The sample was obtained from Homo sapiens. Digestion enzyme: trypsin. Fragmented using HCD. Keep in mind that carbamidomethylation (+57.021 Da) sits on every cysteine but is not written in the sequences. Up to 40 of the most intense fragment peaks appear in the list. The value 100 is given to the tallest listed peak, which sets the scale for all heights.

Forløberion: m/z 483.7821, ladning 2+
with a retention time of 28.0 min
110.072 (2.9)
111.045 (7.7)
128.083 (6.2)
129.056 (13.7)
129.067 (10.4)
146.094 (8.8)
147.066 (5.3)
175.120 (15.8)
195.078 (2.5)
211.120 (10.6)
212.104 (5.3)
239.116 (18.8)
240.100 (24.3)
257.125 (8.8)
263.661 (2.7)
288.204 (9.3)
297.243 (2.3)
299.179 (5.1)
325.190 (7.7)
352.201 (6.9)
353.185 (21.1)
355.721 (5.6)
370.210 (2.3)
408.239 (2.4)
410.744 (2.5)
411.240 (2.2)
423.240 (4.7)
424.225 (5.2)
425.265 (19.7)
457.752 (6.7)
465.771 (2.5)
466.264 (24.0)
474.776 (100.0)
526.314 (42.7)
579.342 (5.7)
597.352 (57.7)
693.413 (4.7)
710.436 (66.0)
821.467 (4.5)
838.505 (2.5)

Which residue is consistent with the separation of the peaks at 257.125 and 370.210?
Difference 113.085, in line with leucine or isoleucine (L/I) (residue mass 113.084).

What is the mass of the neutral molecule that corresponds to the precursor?
That works out to 965.550 Da: (m/z − 1.00728) × 2.

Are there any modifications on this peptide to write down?
No modifications to list.

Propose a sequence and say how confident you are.
QQLATHLR
Confidence: firm

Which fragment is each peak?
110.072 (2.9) imm(H)
111.045 (7.7) none
128.083 (6.2) none
129.056 (13.7) none
129.067 (10.4) none
146.094 (8.8) none
147.066 (5.3) none
175.120 (15.8) y1
195.078 (2.5) none
211.120 (10.6) none
212.104 (5.3) none
239.116 (18.8) b2-H2O
240.100 (24.3) b2-NH3
257.125 (8.8) b2
263.661 (2.7) y4(2+)
288.204 (9.3) y2
297.243 (2.3) none
299.179 (5.1) y5(2+)
325.190 (7.7) none
352.201 (6.9) b3-H2O
353.185 (21.1) b3-NH3
355.721 (5.6) y6(2+)
370.210 (2.3) b3
408.239 (2.4) y3-NH3
410.744 (2.5) y7-H2O(2+)
411.240 (2.2) y7-NH3(2+)
423.240 (4.7) b4-H2O
424.225 (5.2) b4-NH3
425.265 (19.7) y3
457.752 (6.7) none
465.771 (2.5) none
466.264 (24.0) none
474.776 (100.0) p-H2O(2+)
526.314 (42.7) y4
579.342 (5.7) y5-H2O
597.352 (57.7) y5
693.413 (4.7) y6-NH3
710.436 (66.0) y6
821.467 (4.5) y7-NH3
838.505 (2.5) none